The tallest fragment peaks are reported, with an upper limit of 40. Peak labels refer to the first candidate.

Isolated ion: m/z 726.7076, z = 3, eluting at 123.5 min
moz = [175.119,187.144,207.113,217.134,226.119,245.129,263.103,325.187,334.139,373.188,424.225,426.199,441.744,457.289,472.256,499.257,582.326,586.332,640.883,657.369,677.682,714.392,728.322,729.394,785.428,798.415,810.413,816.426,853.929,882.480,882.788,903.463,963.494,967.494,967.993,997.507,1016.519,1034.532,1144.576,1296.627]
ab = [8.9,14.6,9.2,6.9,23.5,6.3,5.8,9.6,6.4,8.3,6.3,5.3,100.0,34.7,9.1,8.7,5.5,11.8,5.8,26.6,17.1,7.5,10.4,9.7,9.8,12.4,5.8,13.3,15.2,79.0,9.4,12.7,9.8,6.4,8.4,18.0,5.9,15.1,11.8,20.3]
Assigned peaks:
175.119	y1 +R
457.289	y4 +PGK
586.332	y5 +E
657.369	y6 +A
785.428	y7 +Q
882.480	y8 +P
441.744	y8²⁺
997.507	y9 +D
499.257	y9²⁺
1144.576	y10 +F
810.413	y15²⁺
853.929	y16²⁺ +S
903.463	y17²⁺ +V
967.494	y18²⁺ +Q
677.682	y19³⁺ +P
245.129	b2 +FP
373.188	b3 +Q
472.256	b4 +V
729.394	b7 +SGI
816.426	b8 +S
963.494	b9 +F
1034.532	b10 +A
1296.627	b12 +FD
798.415	b8-H2O
1016.519	b10-H2O
217.134	a2
226.119	int PQ
263.103	int FD
325.187	int PQV
334.139	int AFD
426.199	int PQAE
582.326	int PQVSGI
967.993	y18²⁺ iso1
Rank 1: FPQVSGISFAFDPQAEPGKR, 95%
Modifications: none
Error: +4.8 ppm
Share of listed intensity explained: 90%
Bonds covered: 16 of 19
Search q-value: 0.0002

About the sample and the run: organism=Drosophila melanogaster. Proteins were subjected to digestion with trypsin. Instrument = Q Exactive Plus; fragmentation = HCD.